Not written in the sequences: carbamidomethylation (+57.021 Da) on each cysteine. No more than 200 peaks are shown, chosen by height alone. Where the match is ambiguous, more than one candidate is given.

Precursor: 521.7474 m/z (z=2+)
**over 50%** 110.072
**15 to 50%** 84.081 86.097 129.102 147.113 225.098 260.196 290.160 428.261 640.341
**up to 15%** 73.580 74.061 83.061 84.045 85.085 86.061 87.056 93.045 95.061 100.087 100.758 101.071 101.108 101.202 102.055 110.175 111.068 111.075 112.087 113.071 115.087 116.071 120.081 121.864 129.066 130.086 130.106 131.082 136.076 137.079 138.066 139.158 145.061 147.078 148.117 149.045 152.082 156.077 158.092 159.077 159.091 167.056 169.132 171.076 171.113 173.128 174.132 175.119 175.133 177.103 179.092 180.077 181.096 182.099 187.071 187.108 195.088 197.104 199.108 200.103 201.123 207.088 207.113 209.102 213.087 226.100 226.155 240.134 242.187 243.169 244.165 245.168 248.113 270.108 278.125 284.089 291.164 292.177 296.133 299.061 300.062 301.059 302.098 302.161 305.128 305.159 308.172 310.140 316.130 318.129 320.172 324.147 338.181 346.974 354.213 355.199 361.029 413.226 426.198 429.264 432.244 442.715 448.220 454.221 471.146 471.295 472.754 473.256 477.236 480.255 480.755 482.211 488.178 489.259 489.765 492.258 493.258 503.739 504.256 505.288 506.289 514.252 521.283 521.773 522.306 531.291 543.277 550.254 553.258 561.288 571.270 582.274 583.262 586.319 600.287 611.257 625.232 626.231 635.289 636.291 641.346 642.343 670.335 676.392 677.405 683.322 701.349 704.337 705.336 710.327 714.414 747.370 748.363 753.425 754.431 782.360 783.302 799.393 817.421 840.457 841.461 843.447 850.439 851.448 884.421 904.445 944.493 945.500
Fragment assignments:
147.113	y1
260.196	y2
432.244	y4
561.288	y5
747.370	y6
884.421	y7
442.715	y7++
159.077	b2
296.133	b3
482.211	b4
611.257	b5
783.302	b7
129.102	y1-H2O
130.086	y1-NH3
242.187	y2-H2O
243.169	y2-NH3
543.277	y5-H2O
278.125	b3-H2O
131.082	a2
454.221	a4
583.262	a5
284.089	int EGD-H2O
302.098	int EGD
488.178	int WEGD
84.045	imm E-H2O
84.081	imm K-NH3
86.097	imm L/I
101.108	imm K
102.055	imm E
110.072	imm H
159.091	imm W
85.085	imm K-NH3 13C
111.075	imm H 13C
130.106	y1-H2O 13C
148.117	y1 13C
Leading candidate: SAHWEGDLK, strong
Mods: none; Elemental formula: C46H67N13O15; Theoretical neutral mass: 1041.4880 Da; Precursor error: -7.4 ppm; Intensity explained: 38%; Neutral mass: 1041.480 Da

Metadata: Protein digestion was performed with trypsin. Precursors were fragmented using HCD; instrument: Q Exactive.